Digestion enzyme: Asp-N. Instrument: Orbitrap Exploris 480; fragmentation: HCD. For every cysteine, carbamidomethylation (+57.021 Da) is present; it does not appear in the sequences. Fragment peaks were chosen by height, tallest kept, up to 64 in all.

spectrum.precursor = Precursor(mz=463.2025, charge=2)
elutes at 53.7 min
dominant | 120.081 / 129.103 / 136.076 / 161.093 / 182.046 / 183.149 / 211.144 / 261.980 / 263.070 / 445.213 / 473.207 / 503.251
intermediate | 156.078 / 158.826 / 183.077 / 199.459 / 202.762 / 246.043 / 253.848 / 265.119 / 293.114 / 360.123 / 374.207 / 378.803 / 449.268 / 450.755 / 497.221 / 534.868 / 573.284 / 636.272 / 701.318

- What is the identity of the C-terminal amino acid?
  It is alanine (A).

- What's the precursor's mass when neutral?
  924.390 Da, obtained as 2 × (m/z − 1.00728).

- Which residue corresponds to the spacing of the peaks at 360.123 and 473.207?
  It works out to 113.084, which fits leucine or isoleucine (L/I) (residue mass 113.084).

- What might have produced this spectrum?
  - DM(+15.99)PIYEAA: very strong

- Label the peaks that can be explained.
  y2 at 161.093, b2 at 263.070, b3 at 360.123, b4 at 473.207, b5 at 636.272, b6-CH4SO at 701.318, a4 at 445.213, int(PIY) at 374.207, int(PIYE) at 503.251, Y immonium at 136.076

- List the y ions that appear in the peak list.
  y2.

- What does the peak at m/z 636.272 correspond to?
  You are looking at b5 at m/z 636.272, which corresponds to the first 5 residues (DMPIY), charge 1+.

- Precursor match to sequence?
  theoretical_mz=463.2022; error=+0.6 ppm.

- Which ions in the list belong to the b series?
  b2, b3, b4 and b5.